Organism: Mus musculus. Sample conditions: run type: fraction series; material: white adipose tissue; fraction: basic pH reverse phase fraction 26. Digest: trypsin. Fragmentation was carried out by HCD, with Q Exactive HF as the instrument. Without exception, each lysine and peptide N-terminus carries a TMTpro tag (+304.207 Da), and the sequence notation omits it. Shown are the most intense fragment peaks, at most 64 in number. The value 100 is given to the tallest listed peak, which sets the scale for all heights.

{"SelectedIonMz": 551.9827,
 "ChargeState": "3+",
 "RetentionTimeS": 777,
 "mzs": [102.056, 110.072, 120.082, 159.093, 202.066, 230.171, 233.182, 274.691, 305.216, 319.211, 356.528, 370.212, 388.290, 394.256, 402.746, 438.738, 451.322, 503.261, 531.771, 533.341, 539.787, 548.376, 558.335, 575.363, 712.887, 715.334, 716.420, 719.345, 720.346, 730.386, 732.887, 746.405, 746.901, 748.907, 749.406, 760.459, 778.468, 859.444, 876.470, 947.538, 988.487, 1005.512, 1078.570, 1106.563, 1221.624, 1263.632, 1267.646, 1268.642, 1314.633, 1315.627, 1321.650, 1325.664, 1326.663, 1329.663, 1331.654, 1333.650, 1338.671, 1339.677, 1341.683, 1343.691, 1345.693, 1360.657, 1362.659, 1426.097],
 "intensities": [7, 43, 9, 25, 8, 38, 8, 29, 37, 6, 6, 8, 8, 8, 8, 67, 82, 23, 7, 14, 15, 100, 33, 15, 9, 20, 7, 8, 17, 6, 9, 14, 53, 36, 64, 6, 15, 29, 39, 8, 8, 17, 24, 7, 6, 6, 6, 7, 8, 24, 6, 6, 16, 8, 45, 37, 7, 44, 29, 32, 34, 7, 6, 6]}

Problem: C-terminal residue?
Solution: The residue is lysine (K).

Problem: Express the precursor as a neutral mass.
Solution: Subtract 1.00728 from the m/z and multiply the result by 3: 1652.926 Da.

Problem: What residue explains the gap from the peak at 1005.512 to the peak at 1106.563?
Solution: Measured gap 101.051 versus residue mass 101.048: a match to threonine (T).

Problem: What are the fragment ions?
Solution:
y1 +K 451.32
y2 +P 548.38
y2^2 274.69
y4 +ET 778.47
b2 +NR 575.36
b4 +WD 876.47
b4^2 438.74
b5 +E 1005.51
b5^2 503.26
b6 +T 1106.56
y4-18 760.46
b2-17 558.34
b4-17 859.44
b5-17 988.49
a6 1078.57
imm. E 102.06
imm. W 159.09
cleaved tag 305.22

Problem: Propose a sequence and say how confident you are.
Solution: {"NRWDETPK": "98%"}

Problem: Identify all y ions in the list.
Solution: y1, y2 and y4.

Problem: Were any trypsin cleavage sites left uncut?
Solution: 1, after R2.